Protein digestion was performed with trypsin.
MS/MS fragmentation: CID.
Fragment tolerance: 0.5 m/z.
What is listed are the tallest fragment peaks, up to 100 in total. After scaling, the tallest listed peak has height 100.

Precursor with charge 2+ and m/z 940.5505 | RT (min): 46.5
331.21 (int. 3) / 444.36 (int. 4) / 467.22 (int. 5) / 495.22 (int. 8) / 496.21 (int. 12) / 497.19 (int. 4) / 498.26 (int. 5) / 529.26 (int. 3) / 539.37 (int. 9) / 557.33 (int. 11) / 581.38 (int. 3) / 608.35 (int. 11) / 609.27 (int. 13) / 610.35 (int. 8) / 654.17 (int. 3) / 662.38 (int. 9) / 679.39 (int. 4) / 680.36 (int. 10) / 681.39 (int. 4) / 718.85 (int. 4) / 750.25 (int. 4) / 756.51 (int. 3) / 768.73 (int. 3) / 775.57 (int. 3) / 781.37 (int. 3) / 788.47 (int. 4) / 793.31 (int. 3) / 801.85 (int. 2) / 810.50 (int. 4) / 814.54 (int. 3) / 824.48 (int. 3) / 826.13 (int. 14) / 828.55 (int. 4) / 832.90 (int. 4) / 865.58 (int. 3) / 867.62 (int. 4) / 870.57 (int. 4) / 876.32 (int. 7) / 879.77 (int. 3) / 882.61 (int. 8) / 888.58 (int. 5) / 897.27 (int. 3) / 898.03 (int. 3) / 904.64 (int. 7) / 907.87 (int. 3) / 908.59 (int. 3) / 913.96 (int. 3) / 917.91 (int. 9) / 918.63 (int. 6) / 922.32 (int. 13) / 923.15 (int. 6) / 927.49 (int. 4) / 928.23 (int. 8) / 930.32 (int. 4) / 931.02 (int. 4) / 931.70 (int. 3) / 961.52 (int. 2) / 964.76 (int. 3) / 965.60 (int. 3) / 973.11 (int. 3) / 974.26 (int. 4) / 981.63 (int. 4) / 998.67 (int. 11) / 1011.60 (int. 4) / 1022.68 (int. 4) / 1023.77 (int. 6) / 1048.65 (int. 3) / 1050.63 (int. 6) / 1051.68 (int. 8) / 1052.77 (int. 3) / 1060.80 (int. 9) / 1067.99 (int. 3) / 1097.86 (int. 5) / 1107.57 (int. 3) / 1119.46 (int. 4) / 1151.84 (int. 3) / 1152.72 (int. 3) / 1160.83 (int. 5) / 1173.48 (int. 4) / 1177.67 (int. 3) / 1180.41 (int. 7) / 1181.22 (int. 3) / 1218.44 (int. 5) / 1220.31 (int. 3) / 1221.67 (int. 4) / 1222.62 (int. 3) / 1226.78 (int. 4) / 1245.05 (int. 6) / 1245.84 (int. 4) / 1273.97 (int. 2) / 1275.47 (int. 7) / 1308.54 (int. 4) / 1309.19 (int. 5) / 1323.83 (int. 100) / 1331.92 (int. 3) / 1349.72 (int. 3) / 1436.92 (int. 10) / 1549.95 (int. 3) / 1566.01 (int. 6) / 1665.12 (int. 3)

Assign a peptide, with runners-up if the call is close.
SKVELPEVQNAIQIALK
Chance of being right: 99%
Lower-ranked matches: none

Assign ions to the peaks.
331.21,y3
539.37,b5-H2O
557.33,b5
662.38,y12 2+
756.51,y7
865.58,b8-NH3
870.57,y8
882.61,b8
981.63,y9-NH3
998.67,y9
1097.86,y10
1107.57,b10-NH3
1177.67,b11-H2O
1226.78,y11
1323.83,y12
1436.92,y13 or b13
1549.95,b14
1566.01,y14
1665.12,y15

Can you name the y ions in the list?
y3, y7, y8, y9, y10, y11, y12, y14 and y15.

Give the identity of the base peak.
m/z: 1323.83 | Ion: y12 | Description: the last 12 residues (PEVQNAIQIALK), charge 1+

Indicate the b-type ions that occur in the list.
b5, b8 and b14.